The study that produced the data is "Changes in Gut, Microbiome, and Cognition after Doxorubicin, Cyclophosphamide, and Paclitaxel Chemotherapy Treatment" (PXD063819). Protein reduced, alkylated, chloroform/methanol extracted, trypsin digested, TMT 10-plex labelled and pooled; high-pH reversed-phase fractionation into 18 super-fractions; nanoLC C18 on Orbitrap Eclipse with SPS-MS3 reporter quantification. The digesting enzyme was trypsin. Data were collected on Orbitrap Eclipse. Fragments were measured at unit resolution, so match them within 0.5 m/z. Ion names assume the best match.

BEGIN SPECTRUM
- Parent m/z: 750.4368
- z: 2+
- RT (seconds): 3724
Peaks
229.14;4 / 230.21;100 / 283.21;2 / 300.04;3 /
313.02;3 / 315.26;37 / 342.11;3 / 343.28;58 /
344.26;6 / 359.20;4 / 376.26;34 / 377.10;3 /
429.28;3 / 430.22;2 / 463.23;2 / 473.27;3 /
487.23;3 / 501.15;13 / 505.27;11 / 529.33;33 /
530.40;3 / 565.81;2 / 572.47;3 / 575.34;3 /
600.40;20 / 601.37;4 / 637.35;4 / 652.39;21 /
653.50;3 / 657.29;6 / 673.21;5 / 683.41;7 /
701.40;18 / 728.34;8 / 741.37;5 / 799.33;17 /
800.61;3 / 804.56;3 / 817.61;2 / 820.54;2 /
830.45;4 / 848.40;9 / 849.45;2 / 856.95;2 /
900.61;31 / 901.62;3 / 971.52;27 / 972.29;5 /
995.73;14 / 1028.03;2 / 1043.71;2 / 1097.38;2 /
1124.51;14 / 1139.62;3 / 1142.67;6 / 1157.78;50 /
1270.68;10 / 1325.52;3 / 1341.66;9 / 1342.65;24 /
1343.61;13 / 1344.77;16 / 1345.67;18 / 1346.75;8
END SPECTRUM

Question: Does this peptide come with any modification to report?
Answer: Yes, list a TMT 6/10/11-plex tag on the N-terminus and a TMT 6/10/11-plex tag on K8.

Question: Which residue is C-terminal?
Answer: Lysine (K)

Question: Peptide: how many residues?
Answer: 8 residues long.

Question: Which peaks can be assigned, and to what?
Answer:
376.26	y1
505.27	y2
652.39	y3
799.33	y4
900.61	y5
971.52	y6
1157.78	y7
343.28	b1
529.33	b2
600.40	b3
701.40	b4
848.40	b5
995.73	b6
1124.51	b7
359.20	y1-NH3
487.23	y2-H2O
1139.62	y7-H2O
683.41	b4-H2O
830.45	b5-H2O
315.26	a1
572.47	a3
820.54	a5
377.10	y1 iso1
530.40	b2 iso1
601.37	b3 iso1
653.50	y3 iso1
849.45	b5 iso1
901.62	y5 iso1

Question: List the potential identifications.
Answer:
1. [TMT6plex]-LWATFFEK[TMT6plex] [firm]

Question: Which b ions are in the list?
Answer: b1, b2, b3, b4, b5, b6 and b7.